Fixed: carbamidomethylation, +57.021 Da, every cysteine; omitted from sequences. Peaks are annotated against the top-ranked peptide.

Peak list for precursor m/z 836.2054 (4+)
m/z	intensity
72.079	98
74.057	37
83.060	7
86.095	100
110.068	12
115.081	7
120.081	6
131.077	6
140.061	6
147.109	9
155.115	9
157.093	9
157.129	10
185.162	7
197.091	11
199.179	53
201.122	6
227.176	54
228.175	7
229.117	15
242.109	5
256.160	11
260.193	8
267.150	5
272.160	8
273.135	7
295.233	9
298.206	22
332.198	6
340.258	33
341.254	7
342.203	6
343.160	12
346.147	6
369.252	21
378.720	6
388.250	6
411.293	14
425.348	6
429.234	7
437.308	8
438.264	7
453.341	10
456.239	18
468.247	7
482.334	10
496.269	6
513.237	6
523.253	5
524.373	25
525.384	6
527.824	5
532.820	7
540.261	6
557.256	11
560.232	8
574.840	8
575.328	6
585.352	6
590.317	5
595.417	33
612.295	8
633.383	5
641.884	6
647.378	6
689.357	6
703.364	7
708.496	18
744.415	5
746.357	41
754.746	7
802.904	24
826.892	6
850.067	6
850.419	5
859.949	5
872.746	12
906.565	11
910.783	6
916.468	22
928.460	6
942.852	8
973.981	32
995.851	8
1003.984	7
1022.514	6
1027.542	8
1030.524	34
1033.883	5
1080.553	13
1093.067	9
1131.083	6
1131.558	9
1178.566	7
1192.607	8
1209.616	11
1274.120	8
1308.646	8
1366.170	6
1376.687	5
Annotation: 86.095 imm L/I; 72.079 imm V; 227.176 b2; 199.179 a2; 746.357 y13^2+; 1030.524 y18^2+; 340.258 b3; 595.417 b6; 973.981 y17^2+; 524.373 b5; 802.904 y14^2+; 916.468 y16^2+; 708.496 b7; 229.117 LD internal; 411.293 LLLA internal; 343.160 LDN internal; 906.565 b9-H2O; 1209.616 y22^2+; 453.341 b4; 260.193 y2; 1308.646 y24-H2O^2+; 1274.120 y23^2+; 272.160 ALS internal; 429.234 TVLD internal; 425.348 a4; 342.203 LLD internal; 201.122 LS internal; 388.250 y4; 1376.687 y12
Candidate sequences:
1. ILLLAALSEGTTVLDNLLDSEDIHYMLGALK, probability 99%
Chemical formula: C150H249N35O48S
Calculated mass: 3340.7840 Da
Mass error: +2.5 ppm
Share of listed intensity explained: 55%
Backbone bonds with an ion: 16 of 30
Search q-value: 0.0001

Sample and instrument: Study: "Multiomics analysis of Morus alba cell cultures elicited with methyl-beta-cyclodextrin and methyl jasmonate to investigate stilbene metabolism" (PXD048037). Sample: Morus alba. Experimental condition: material: suspension culture cells; extract: total protein, phenol extraction, tryptic digest. Enzyme: trypsin. The spectra come from 6550 iFunnel Q-TOF LC/MS, and fragmentation was by CID.